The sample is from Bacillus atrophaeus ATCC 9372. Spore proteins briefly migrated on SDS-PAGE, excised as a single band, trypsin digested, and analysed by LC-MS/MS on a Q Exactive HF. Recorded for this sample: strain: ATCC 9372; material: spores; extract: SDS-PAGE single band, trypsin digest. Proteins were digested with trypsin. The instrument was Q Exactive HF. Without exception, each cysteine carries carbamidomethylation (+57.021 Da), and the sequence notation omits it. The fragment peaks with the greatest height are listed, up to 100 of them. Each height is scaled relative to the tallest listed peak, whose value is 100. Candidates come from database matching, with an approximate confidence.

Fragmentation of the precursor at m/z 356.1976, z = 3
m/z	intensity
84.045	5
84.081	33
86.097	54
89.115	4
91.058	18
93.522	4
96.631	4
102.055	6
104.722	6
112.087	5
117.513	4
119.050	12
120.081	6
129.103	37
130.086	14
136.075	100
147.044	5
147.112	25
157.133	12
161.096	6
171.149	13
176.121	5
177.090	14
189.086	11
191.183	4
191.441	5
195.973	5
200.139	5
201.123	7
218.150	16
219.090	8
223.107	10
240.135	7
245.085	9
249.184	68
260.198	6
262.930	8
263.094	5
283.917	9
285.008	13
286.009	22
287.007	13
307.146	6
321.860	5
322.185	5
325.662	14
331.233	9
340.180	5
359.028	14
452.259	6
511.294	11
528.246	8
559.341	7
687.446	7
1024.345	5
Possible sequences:
1. YSEKDIIAK [confident]
Mods: none | Formula: C48H79N11O16 | Theoretical neutral mass: 1065.5706 Da | Precursor error: +0.3 ppm | Intensity explained: 46% | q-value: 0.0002 | Stretches of unproven order: S2-K4, D5-I6
Assignments: 147.11 = y1; 218.15 = y2; 331.23 = y3; 559.34 = y5; 452.26 = y8 2+; 129.10 = y1-H2O; 130.09 = y1-NH3; 200.14 = y2-H2O; 201.12 = y2-NH3; 223.11 = a2; 84.05 = immonium E-H2O; 84.08 = immonium K-NH3; 86.10 = immonium L/I; 102.06 = immonium E; 136.08 = immonium Y